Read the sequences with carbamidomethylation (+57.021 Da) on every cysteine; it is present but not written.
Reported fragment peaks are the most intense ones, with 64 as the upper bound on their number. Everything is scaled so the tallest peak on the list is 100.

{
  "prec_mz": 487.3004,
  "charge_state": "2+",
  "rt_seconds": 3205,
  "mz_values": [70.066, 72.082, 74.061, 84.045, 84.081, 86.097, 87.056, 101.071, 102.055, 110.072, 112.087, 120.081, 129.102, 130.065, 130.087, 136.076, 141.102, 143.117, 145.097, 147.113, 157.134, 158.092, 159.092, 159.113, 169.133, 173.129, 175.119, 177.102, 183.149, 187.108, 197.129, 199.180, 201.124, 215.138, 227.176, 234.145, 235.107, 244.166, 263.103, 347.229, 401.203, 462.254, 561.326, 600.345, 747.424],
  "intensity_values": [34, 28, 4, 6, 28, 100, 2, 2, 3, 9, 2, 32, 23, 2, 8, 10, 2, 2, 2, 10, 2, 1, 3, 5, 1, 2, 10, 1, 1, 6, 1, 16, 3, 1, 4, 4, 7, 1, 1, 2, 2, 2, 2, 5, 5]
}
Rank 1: LLSVVDLSK (high, 99%)
Modifications: none | Calculated mass: 972.5855 Da | Precursor error: +0.7 ppm | Intensity explained: 62% | Cleavages seen: 6 of 8 | Observed mass: 972.586 Da
Peak identities: imm(V) 72.08 | imm(K-NH3) 84.08 | imm(L/I) 86.10 | y1-H2O 129.10 | y1-NH3 130.09 | y1 147.11 | internal-SV-CO 159.11 | internal-LS-CO 173.13 | internal-SV 187.11 | a2 199.18 | internal-LS 201.12 | b2 227.18 | y2 234.15 | y3 347.23 | internal-SVVD 401.20 | y4 462.25 | y5 561.33 | y7 747.42

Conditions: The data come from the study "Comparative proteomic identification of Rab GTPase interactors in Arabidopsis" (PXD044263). The sample is from Arabidopsis thaliana. Sample conditions: strain: Col-0; material: roots; treatment: naphthyl acetic acid; dose: 5 µM; time: 3 days after treatment (17 days growth); medium: 0.3x Murashige and Skoog, 1% sucrose, liquid; extract: anti-GFP co-immunoprecipitation of crosslinked microsomes. The proteins had been digested by trypsin. Acquisition instrument: Q Exactive.